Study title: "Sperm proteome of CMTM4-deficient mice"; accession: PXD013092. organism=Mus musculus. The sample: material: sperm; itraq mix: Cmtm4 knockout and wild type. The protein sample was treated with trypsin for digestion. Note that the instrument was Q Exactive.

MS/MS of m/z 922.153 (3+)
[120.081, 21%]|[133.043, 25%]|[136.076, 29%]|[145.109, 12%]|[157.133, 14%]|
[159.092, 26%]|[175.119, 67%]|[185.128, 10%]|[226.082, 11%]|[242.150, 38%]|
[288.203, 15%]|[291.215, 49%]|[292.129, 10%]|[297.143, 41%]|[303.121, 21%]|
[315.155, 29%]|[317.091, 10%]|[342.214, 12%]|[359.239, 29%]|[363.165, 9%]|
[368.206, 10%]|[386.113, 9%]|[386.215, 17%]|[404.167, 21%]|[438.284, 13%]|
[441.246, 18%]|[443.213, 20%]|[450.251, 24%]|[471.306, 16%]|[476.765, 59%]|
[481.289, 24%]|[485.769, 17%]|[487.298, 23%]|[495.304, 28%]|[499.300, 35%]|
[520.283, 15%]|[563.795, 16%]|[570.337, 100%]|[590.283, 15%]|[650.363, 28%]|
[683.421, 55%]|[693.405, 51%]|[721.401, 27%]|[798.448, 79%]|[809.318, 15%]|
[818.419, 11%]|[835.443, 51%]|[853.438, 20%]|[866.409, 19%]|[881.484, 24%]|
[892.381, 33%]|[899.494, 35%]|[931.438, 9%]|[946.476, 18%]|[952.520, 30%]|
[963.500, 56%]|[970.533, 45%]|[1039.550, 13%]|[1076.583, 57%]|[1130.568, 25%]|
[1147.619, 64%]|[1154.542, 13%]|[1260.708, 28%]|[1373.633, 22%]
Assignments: {"133.043": "C(cam) immonium", "136.076": "Y immonium", "145.109": "whole tag", "157.133": "internal IA-CO", "175.119": "y1", "185.128": "internal IA", "242.150": "internal LQ", "288.203": "y2", "292.129": "internal YQ", "342.214": "y3-NH3", "359.239": "y3", "363.165": "internal AYQ", "368.206": "b3-H2O", "386.215": "b3", "471.306": "a4", "481.289": "b4-H2O", "487.298": "y4", "499.300": "b4", "570.337": "b5", "650.363": "y5", "683.421": "b6", "721.401": "y6", "798.448": "b7", "818.419": "y7-NH3", "835.443": "y7", "881.484": "b8-H2O", "899.494": "b8", "946.476": "y8-NH3", "952.520": "b9-H2O", "963.500": "y8", "970.533": "b9", "1076.583": "y9", "1130.568": "b10", "1147.619": "y10", "1260.708": "y11"}
Proposed peptide: (+144.10)-GPSIALDTAC(+57.02)SSSLLALQNAYQAIR (0.99)
PTMs: an iTRAQ 4-plex tag on the N-terminus and carbamidomethylation on C10 | Elemental formula: C116[13C]3H198N33[15N]O39S | Intensity explained: 63% | Bonds covered: 19 of 24 | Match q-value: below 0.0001 | Order not fixed by the main ion series: G1-S3, S11-L14